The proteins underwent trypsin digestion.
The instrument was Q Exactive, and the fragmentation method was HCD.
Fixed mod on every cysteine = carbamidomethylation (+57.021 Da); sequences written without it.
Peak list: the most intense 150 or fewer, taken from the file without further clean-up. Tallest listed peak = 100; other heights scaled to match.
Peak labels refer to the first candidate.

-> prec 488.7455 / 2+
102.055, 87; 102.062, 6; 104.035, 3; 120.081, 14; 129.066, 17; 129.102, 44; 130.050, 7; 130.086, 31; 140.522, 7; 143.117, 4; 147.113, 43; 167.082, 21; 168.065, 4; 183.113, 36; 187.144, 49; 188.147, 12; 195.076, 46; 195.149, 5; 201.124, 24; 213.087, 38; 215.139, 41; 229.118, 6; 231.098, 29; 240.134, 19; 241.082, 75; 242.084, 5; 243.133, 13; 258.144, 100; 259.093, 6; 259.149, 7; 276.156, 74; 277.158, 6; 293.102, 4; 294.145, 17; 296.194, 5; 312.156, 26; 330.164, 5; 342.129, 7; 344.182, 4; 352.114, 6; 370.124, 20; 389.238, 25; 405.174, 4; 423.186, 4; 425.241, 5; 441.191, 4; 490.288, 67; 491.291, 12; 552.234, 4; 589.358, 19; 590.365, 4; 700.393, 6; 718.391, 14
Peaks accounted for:
y1: 147.11
y2: 276.16
y3: 389.24
y5: 589.36
y6: 718.39
b2: 259.09
y1-H2O: 129.10
y1-NH3: 130.09
y2-H2O: 258.14
y6-H2O: 700.39
b2-H2O: 241.08
b3-H2O: 370.12
a1: 102.06
a2: 231.10
int. VT-H2O: 183.11
int. TI-CO: 187.14
int. VT: 201.12
int. TI: 215.14
int. EV: 229.12
int. IE: 243.13
int. EVT-H2O: 312.16
int. EVT: 330.16
int. TIE: 344.18
int. TI-CO isotope: 188.15
b2-H2O isotope: 242.08
y2-H2O isotope: 259.15
y2 isotope: 277.16
y5 isotope: 590.37
Candidate sequences:
- EEEVTIEK (confident)
Chemical formula: C41H69N9O18 | Calculated mass: 975.4761 Da | Precursor error: +0.4 ppm | Observed mass: 975.476 Da | Residues the ladder does not order: V4-T5